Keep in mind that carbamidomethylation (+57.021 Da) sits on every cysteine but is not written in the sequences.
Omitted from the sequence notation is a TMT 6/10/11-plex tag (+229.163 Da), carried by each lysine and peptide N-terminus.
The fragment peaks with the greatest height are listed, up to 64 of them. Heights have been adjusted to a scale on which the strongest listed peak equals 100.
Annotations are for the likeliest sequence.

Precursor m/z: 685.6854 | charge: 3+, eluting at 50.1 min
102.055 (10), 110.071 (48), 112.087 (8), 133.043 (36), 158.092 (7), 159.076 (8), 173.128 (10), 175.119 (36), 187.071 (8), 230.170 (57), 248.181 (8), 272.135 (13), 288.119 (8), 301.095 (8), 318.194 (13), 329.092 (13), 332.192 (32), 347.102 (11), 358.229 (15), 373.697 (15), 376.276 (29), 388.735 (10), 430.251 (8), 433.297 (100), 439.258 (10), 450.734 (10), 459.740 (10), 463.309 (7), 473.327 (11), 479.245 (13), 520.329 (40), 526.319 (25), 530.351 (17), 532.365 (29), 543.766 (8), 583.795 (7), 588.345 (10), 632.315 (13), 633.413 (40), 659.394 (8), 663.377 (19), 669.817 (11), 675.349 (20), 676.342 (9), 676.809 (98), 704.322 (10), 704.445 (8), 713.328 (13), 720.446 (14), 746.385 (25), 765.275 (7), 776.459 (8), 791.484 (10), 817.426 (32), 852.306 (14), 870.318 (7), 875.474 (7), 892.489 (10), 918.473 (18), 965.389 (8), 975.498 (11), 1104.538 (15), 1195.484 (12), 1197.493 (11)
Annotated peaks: y1 +K at 376.276; y2 +G at 433.297; y3 +V at 532.365; y4 +T at 633.413; y5 +A at 704.445; y6 +S at 791.484; b4 at 675.349; b5 +A at 746.385; b6 +A at 817.426; b7 +T at 918.473; b8 +G at 975.498; b9 +E at 1104.538; internal TGE at 288.119; internal GEC-H2O at 329.092; internal GEC at 347.102; E immonium at 102.055; C(cam) immonium at 133.043; intact tag at 230.170
Best match: ESTQAATGECSATVGK (confident)
Chemical formula: C78[13C]8H145N21[15N]2O32S; Calculated mass: 2054.0356 Da; Precursor error: -0.6 ppm; Share of listed intensity explained: 41%; Bond coverage: 12 of 15; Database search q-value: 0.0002

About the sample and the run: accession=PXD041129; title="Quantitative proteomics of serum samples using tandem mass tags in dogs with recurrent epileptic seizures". The biological material was derived from Canis lupus. Proteolytic enzyme: trypsin. The spectra were recorded on Q Exactive.